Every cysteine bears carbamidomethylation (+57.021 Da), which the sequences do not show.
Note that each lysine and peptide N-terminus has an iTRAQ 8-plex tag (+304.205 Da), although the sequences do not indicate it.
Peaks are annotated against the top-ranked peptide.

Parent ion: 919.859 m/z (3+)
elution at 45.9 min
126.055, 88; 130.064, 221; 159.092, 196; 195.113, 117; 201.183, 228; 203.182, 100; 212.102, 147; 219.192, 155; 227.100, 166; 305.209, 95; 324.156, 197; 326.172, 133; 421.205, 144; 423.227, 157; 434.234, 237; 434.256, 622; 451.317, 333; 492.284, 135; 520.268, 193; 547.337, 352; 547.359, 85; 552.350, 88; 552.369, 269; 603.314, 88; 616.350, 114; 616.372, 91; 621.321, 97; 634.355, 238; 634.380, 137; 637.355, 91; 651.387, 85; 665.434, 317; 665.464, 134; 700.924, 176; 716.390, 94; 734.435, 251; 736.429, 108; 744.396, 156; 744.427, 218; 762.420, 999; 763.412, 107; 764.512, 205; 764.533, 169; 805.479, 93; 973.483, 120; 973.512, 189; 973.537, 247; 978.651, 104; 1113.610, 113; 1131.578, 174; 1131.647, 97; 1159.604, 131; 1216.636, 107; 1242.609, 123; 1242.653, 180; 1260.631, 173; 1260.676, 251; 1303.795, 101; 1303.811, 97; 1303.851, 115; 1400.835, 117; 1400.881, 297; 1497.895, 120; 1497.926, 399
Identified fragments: y(1) +K 451.317, y(2) +T 552.369, y(4) +VL 764.512, y(6) +TL 978.651, y(9) +PEV 1303.811, y(10) +P 1400.881, y(10)²⁺ 700.924, y(11) +P 1497.926, b(1) +E 434.256, b(2) +I 547.337, b(3) +S 634.380, b(4) +Q 762.420, b(6) +PN 973.537, b(7) +W 1159.604, b(8) +T 1260.631, b(3)-H2O 616.350, b(4)-H2O 744.427, b(8)-H2O 1242.653, a(4) 734.435, internal-PP 195.113, internal-PN 212.102, internal-PE 227.100, internal-PPE 324.156, internal-PEV 326.172, internal-PPPE 421.205, internal-PPEV 423.227, internal-PPPEVT 621.321, internal-PPEVTL 637.355, immonium W 159.092
Best hit: EISQPNWTPPPEVTLVLTK
Confidence: confident, 99%
Other contenders: n/a
Calculated monoisotopic mass: 2756.5574 Da
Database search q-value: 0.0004
From protein: Protein disulfide-isomerase (PDIA4, A0ABI8A4T8)
Organism: Felis catus
Residues the ladder does not order: P5-N6, P11-V13, T14-L15, V16-L17

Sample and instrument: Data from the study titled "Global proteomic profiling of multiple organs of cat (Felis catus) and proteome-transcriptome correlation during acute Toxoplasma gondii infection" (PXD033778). The analysed material came from Felis catus. The sample: time: 7 days post-infection. The peptides come from proteins digested with trypsin. Instrument = TripleTOF 5600.